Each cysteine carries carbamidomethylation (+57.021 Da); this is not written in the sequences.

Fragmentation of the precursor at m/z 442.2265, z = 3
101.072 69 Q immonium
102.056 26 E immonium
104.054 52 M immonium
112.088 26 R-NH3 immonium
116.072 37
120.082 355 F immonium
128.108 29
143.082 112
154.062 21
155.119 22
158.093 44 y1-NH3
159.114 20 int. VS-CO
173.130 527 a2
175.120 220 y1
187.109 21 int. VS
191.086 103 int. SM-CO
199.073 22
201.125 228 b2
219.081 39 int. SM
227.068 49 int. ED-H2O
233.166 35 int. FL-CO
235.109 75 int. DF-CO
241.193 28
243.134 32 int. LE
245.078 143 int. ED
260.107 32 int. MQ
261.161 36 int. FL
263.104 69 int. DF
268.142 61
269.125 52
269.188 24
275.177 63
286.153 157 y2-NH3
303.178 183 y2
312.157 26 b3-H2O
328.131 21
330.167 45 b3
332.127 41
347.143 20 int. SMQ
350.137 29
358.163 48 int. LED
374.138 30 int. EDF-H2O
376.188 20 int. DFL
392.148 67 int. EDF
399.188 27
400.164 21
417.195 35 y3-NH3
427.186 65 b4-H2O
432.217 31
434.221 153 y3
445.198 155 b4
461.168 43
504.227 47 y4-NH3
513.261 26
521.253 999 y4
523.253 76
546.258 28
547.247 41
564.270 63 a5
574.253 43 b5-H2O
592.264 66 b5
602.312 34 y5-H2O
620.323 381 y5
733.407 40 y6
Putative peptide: SLEDFLVSMQR (0.99)
Modified residues: none; Formula: C57H93N15O19S; Precursor error: +6.3 ppm; Bonds covered: 9 of 10; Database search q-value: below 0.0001; Residues whose order the peaks leave open: S1-L2

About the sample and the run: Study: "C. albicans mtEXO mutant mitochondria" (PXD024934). Sampled organism(s): Candida albicans. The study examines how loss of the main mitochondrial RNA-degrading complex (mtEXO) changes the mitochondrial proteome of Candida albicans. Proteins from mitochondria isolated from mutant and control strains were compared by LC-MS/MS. Recorded for this sample: material: isolated mitochondria; extract: FASP trypsin digest. The digestion used trypsin. Fragmentation was carried out by HCD, with LTQ Orbitrap Elite as the instrument.